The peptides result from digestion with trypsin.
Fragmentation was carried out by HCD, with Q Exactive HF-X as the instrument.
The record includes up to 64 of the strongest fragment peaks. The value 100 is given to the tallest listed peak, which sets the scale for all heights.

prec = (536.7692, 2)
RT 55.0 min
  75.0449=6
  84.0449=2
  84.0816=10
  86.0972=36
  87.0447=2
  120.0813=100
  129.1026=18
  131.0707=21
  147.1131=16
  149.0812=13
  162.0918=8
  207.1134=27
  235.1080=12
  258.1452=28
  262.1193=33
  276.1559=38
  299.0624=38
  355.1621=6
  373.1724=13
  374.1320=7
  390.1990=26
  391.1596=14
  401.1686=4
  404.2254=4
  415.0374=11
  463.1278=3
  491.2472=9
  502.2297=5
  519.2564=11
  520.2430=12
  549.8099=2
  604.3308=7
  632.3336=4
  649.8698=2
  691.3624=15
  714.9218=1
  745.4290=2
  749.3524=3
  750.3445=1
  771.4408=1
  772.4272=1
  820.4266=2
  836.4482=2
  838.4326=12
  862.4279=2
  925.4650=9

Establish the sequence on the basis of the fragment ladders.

Precursor m/z = 536.7692, charge = 2+, neutral mass = 1071.524 Da.

y series, read from the C-terminus, starting from water plus a proton (19.018):
y1 147.1131: +128.0953 = K
y2 276.1559: +129.0428 = E
y3 390.1990: +114.0431 = N
y4 491.2472: +101.0482 = T
y5 604.3308: +113.0836 = L/I
y6 691.3624: +87.0316 = S
y7 838.4326: +147.0702 = F
y8 925.4650: +87.0324 = S
Spacing between the final y ion and MH+: 147.07 = F

We match the spectrum to FSFSLTNEK, calculated mass 1071.524 Da. Note that the steps do not separate L from I.

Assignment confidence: 99%
Peaks accounted for: 147.11 y1 +K; 276.16 y2 +E; 390.20 y3 +N; 491.25 y4 +T; 604.33 y5 +L; 691.36 y6 +S; 838.43 y7 +F; 925.47 y8 +S; 235.11 b2 +FS; 129.10 y1-H2O; 258.15 y2-H2O; 373.17 y3-NH3; 820.43 y7-H2O; 207.11 a2; 84.04 immonium E-H2O; 84.08 immonium K-NH3; 86.10 immonium L/I; 120.08 immonium F